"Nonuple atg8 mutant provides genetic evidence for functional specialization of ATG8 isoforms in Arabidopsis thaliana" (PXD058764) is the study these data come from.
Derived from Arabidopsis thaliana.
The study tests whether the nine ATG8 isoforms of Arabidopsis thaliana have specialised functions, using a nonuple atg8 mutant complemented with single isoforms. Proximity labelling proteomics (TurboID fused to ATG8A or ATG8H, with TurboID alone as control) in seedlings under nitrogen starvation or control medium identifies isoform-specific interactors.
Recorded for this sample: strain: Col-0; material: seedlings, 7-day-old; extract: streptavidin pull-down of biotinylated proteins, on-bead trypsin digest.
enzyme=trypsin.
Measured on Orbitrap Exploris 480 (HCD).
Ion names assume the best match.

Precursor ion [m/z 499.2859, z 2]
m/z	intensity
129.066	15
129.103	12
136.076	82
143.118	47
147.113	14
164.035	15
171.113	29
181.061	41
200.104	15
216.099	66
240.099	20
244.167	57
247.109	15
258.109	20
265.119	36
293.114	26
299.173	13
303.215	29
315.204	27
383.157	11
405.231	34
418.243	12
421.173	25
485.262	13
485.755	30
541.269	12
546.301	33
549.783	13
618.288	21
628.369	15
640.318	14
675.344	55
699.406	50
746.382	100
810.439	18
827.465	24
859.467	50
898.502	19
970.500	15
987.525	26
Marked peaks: y(1) = 147.113; y(2) = 244.167; y(3) = 315.204; y(6) = 628.369; y(7) = 699.406; y(8) = 827.465; y(9) = 898.502; b(2) = 171.113; b(3) = 299.173; y(1)-H2O = 129.103; y(8)-NH3 = 810.439; y(8)-H2O²⁺ = 405.231; a(2) = 143.118
Best match: VAQAEALAPK (very high)
Molecular formula: C44H76N12O14
Calculated monoisotopic mass: 996.5604 Da
Precursor error: -3.2 ppm
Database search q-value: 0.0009
Observed mass: 996.557 Da